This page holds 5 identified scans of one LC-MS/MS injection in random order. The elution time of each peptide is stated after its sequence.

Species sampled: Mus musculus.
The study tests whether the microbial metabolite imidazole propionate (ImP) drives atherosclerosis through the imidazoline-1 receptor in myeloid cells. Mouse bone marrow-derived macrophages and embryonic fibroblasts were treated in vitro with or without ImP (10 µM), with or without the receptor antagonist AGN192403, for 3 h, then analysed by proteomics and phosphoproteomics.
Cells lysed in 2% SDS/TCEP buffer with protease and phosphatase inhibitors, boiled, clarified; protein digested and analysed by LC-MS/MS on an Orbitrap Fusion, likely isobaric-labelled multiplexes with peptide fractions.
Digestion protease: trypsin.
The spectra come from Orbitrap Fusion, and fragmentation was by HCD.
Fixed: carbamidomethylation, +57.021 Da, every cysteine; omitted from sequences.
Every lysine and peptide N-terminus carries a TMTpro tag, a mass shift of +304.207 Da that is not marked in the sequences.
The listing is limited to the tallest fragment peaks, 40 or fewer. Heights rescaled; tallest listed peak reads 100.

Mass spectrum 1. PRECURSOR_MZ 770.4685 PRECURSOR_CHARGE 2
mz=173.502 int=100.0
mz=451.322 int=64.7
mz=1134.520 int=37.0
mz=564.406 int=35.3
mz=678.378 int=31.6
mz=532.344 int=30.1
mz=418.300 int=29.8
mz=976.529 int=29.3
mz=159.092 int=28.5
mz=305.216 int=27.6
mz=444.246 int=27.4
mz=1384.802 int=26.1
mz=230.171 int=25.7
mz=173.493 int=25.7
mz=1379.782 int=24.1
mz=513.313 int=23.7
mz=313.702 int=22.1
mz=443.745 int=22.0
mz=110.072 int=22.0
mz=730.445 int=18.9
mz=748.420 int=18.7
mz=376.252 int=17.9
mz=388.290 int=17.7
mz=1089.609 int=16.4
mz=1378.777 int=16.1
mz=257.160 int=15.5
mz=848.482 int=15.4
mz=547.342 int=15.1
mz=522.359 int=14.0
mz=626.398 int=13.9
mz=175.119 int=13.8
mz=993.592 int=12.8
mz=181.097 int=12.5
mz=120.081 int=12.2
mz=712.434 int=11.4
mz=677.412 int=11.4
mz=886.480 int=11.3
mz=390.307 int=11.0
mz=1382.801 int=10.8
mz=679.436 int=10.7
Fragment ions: 451.322 is y1 +K | 564.406 is y2 +L | 679.436 is y3 +D | 993.592 is y6 +SNI | 418.300 is b1 +L | 547.342 is b2 +E | 748.420 is b4 +SN | 976.529 is b6 +ID | 1089.609 is b7 +L | 390.307 is a1 | 305.216 is tag ion
Candidate: LESNIDLK (0.99)
Recorded at 152.8 min

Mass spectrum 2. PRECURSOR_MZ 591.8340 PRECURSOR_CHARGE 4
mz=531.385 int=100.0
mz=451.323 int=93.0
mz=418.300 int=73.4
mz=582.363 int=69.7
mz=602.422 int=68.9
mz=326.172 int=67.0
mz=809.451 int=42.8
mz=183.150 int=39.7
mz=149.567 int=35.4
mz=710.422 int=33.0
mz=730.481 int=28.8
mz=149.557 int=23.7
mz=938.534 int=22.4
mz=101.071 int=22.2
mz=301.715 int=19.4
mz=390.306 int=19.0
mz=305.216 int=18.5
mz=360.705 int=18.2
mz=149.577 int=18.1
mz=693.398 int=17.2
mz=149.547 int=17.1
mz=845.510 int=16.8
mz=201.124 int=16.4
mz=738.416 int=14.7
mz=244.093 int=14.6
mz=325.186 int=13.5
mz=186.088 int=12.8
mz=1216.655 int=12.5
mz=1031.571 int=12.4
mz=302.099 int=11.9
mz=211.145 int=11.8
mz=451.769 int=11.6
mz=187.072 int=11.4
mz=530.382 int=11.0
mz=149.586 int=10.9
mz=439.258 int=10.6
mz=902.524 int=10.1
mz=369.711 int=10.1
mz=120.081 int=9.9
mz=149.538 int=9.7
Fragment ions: 451.323 is y1 +K | 582.363 is y2 +M | 710.422 is y3 +Q | 938.534 is y5 +DI | 418.300 is b1 +I | 531.385 is b2 +L | 602.422 is b3 +A | 730.481 is b4 +Q | 845.510 is b5 +D | 902.524 is b6 +G | 1031.571 is b7 +E | 1216.655 is b9 +GQ | 693.398 is y3-NH3 | 390.306 is a1 | 183.150 is int. PI-CO | 186.088 is int. GQ | 187.072 is int. GE | 211.145 is int. PI | 244.093 is int. QD | 302.099 is int. DGE | 326.172 is int. PID | 439.258 is int. PIDI | 101.071 is imm(Q) | 305.216 is tag ion
Candidate: ILAQDGEGQPIDIQMK (0.99)
Recorded at 229.1 min

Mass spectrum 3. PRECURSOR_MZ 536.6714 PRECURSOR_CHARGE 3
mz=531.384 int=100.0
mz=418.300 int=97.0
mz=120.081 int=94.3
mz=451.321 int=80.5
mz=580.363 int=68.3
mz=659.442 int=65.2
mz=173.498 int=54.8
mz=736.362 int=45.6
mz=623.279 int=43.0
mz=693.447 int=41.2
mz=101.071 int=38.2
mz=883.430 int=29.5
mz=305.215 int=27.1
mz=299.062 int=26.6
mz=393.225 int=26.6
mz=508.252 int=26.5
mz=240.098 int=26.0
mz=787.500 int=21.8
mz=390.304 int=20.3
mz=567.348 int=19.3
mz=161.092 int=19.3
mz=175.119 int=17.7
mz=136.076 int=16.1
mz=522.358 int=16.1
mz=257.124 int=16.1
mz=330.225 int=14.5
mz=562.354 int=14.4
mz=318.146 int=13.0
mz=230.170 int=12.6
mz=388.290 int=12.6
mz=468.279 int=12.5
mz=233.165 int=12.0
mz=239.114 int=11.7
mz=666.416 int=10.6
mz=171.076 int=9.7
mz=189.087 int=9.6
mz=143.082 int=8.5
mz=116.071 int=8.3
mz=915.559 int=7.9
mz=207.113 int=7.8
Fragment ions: 451.321 is y1 +K | 580.363 is y2 +E | 693.447 is y3 +L | 418.300 is b1 +L | 531.384 is b2 +I | 659.442 is b3 +Q | 787.500 is b4 +Q | 915.559 is b5 +Q | 562.354 is y2-H2O | 390.304 is a1 | 257.124 is int. QQ | 101.071 is imm(Q) | 305.215 is tag ion
Candidate: LIQQQLEK (0.99)
Recorded at 143.7 min

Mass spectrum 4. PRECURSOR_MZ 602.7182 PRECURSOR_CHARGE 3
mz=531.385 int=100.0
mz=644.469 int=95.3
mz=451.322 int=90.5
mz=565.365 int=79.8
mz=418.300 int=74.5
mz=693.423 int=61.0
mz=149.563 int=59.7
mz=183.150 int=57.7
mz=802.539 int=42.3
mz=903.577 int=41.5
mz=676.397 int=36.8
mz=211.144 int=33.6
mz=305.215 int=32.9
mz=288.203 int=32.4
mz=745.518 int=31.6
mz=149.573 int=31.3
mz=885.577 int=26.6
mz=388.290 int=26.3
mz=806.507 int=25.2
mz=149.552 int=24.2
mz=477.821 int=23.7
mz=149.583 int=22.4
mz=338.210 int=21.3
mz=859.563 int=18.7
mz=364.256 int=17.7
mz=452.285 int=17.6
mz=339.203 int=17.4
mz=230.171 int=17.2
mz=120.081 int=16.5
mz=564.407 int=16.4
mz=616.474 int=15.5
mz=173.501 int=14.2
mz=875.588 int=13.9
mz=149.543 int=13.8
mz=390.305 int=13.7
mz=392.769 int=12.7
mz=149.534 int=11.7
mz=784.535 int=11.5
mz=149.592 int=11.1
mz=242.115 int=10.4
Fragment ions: 451.322 is y1 +K | 565.365 is y2 +N | 693.423 is y3 +Q | 806.507 is y4 +L | 452.285 is y5^2 +P | 418.300 is b1 +L | 531.385 is b2 +L | 644.469 is b3 +L | 745.518 is b4 +T | 802.539 is b5 +G | 676.397 is y3-NH3 | 784.535 is b5-H2O | 885.577 is b6-H2O | 390.305 is a1 | 616.474 is a3 | 903.577 is precursor^2 | 183.150 is int. PL-CO | 211.144 is int. PL | 339.203 is int. PLQ | 305.215 is tag ion
Candidate: LLLTGTPLQNK (0.90); alternatively ILLTGTPLQNK (0.10)
Leucine and isoleucine cannot be told apart here.
Recorded at 230.4 min

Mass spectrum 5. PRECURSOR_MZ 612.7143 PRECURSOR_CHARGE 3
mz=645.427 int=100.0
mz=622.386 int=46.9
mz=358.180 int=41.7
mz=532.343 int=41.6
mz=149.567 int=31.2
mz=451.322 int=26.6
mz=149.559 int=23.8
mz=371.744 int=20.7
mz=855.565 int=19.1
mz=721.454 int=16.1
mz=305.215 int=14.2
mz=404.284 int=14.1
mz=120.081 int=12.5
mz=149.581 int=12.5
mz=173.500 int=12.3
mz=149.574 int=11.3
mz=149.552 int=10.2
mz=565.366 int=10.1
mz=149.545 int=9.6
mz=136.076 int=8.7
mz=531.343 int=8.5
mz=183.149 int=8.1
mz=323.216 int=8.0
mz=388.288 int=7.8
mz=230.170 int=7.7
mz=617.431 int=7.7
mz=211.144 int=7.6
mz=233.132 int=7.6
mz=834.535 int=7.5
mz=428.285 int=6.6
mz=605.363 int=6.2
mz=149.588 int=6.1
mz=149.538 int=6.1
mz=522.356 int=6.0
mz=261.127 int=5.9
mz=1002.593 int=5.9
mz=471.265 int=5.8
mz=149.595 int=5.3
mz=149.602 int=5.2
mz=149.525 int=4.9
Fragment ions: 451.322 is y1 +K | 565.366 is y2 +N | 622.386 is y3 +G | 721.454 is y4 +V | 834.535 is y5 +L | 404.284 is b1 +V | 532.343 is b2 +Q | 645.427 is b3 +I | 855.565 is b5 +PI | 1002.593 is b6 +M[Oxidation] | 605.363 is y3-NH3 | 617.431 is a3 | 183.149 is int. IP-CO | 211.144 is int. IP | 233.132 is int. IM[Oxidation]-CO | 261.127 is int. IM[Oxidation] | 358.180 is int. PIM[Oxidation] | 471.265 is int. IPIM[Oxidation] | 305.215 is tag ion
Candidate: VQIPIM[Oxidation]LVGNK (0.99)
Recorded at 246.8 min